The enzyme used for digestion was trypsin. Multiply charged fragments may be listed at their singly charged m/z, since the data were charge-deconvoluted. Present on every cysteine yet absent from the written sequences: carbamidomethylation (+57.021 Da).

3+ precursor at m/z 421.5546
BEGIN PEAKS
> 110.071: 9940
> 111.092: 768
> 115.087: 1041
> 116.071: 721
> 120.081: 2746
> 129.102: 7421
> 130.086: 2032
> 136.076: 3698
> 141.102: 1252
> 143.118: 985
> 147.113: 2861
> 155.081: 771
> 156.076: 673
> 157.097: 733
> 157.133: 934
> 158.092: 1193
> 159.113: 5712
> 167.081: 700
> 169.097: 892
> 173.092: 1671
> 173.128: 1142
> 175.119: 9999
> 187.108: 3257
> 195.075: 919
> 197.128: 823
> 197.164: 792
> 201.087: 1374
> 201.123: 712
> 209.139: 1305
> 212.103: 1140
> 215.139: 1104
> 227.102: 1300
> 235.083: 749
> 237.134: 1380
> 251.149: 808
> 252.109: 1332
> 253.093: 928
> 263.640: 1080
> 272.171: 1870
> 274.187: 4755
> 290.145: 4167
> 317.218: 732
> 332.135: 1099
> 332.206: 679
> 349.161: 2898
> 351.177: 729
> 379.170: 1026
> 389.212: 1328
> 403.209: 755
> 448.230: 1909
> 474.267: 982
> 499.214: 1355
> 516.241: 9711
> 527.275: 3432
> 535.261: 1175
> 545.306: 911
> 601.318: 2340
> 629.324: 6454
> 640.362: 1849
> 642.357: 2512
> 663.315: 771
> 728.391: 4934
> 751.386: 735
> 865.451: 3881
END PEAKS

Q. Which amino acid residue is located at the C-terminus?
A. Arginine, i.e. R.

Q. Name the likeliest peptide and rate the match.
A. VSPNHVIPEDR (very high)

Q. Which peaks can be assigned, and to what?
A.
imm H 110.071
y1-17 158.092
a2 159.113
b2-18 169.097
y1 175.119
b2 187.108
internal HV-28 209.139
internal PN 212.103
internal PE 227.102
internal HV 237.134
internal NH 252.109
y2 290.145
internal PNH 349.161
internal NHV 351.177
internal PNHV 448.230
y4-17 499.214
y4 516.241
b5 535.261
y5 629.324
y6 728.391
y7 865.451

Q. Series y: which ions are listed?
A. y1, y2, y4, y5, y6 and y7.

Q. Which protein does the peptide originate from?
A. DNA 5'-3' helicase (LOC118274952, A0A9R0ENX7, Spodoptera frugiperda), residues 726 to 736; number of other genes with the same peptide: 2.

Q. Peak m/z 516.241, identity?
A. m/z 516.241, ion y4, the last 4 residues (PEDR), charge 1+.